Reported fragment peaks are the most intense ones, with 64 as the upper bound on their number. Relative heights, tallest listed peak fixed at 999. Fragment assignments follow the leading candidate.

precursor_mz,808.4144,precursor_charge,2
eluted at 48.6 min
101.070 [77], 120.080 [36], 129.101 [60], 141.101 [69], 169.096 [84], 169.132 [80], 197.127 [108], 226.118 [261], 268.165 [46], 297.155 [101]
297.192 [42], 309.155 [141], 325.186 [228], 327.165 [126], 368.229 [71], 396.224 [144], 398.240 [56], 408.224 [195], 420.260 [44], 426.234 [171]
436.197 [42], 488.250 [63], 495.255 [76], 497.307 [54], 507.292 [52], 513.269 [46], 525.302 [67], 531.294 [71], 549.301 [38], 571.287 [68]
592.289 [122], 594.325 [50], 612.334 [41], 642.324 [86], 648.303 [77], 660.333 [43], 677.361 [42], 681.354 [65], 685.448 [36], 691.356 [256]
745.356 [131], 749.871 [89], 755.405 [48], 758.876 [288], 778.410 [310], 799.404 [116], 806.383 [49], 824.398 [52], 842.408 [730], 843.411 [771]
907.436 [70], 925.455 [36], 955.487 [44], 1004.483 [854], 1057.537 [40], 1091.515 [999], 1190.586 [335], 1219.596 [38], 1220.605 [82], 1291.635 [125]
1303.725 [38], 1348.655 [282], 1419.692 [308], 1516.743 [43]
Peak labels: y3 +C(+57.02)TR = 436.197, y5 +GV = 592.289, y6 +V = 691.356, y7 +D = 806.383, y8 +T = 907.436, y9 +P = 1004.483, y10 +S = 1091.515, y11 +V = 1190.586, y12 +T = 1291.635, y13 +G = 1348.655, y14 +A = 1419.692, y15 +P = 1516.743, y15^2+ = 758.876, b2 +VP = 197.127, b3 +A = 268.165, b4 +G = 325.186, b5 +T = 426.234, b6 +V = 525.302, b7 +S = 612.334, b10 +PTD = 925.455, y15-18^2+ = 749.871, b5-18 = 408.224, b6-18 = 507.292, b7-18 = 594.325, a2 = 169.132, a4 = 297.192, a5 = 398.240, a6 = 497.307, prec-18^2+ = 799.404, int(PA-28) = 141.101, int(PA) = 169.096, int(PAG) = 226.118, int(PAGT) = 327.165, int(PAGTVS) = 513.269
Candidate: VPAGTVSPTDVGVC(+57.02)TR
Match confidence: 90%
Modifications: carbamidomethylation on C14 | Chemical formula: C67H114N20O24S | Monoisotopic mass: 1614.8036 Da | Intensity explained: 62% | Bond coverage: 12 of 15 | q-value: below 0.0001 | Protein match: WD domain, G-beta repeat-containing protein (TGME49_315140, A0A125YYT5) | Residues: 1254-1269 | Taxon: Toxoplasma gondii | Precursor neutral mass: 1614.814 Da

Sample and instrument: The sample was taken from Toxoplasma gondii ME49. Conditions of this sample: strain: ME49; extract: in-gel tryptic digest. The protease here was trypsin. The instrument used was Orbitrap Eclipse.